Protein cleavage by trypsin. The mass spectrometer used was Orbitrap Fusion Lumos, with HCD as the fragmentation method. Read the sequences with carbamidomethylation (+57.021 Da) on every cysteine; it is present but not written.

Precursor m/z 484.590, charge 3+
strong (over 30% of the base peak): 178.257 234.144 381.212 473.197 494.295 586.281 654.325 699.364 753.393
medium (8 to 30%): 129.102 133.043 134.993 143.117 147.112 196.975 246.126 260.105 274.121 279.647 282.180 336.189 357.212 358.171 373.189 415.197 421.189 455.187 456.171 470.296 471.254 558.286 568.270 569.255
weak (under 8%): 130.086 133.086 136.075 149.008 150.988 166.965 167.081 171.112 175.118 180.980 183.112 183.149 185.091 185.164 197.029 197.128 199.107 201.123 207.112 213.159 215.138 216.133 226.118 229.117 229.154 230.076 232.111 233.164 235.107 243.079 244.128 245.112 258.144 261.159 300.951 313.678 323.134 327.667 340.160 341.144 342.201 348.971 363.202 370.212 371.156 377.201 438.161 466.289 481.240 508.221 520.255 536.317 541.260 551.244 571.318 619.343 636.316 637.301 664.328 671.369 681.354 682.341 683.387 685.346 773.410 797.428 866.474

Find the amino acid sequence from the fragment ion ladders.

Precursor m/z 484.590 at 3+ works out to 1450.748 Da neutral mass.

y ladder, read from the C-terminal end, beginning with water plus a proton (19.018):
y1 147.112: +128.094 = K
y2 234.144: +87.032 = S
y3 381.212: +147.068 = F
y4 494.295: +113.083 = L/I
y5 654.325: +160.030 = C(+57.02)
y6 753.393: +99.068 = V
y7 866.474: +113.081 = L/I
From the last y ion to the intact peptide (MH+): 585.28 = a stretch of undetermined residues

We read the b series from the N-terminus, starting from a proton (1.007):
b2 230.076: +229.069 = a gap that could be D + N
b3 358.171: +128.095 = K
b4 473.197: +115.026 = D
b5 586.281: +113.084 = L/I
b6 699.364: +113.083 = L/I

The steps fix {229.069}KDLLVCLFSK, where a mass stands for residues that they leave open. L is written for L/I.

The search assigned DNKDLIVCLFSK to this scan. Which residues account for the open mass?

DN accounts for the 229.069 gap (calc. 229.070).
Calculated mass 1450.749 Da; observed 1450.748 Da.

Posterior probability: 99%
Explained peaks: {"129.102": "y1-18", "130.086": "y1-17", "133.043": "imm C(cam)", "147.112": "y1", "185.164": "int IV-28", "201.123": "int DL-28", "207.112": "int FS-28", "213.159": "int IV", "216.133": "y2-18", "229.117": "int DL", "230.076": "b2", "232.111": "int VC-28", "233.164": "int LF-28", "234.144": "y2", "235.107": "int FS", "244.128": "int KD", "246.126": "int CL-28", "260.105": "int VC", "261.159": "int LF", "274.121": "int CL", "327.667": "y5(2+)", "340.160": "b3-18", "341.144": "b3-17", "342.201": "int DLI", "357.212": "int KDL", "358.171": "b3", "363.202": "y3-18", "373.189": "int IVC", "377.201": "y6(2+)", "381.212": "y3", "421.189": "int CLF", "455.187": "b4-18", "456.171": "b4-17", "470.296": "int KDLI", "471.254": "int NKDL", "473.197": "b4", "494.295": "y4", "508.221": "int CLFS", "520.255": "int VCLF", "558.286": "a5", "568.270": "b5-18", "569.255": "b5-17", "586.281": "b5", "636.316": "y5-18", "637.301": "y5-17", "654.325": "y5", "671.369": "a6", "681.354": "b6-18", "682.341": "b6-17", "699.364": "b6", "753.393": "y6", "866.474": "y7"}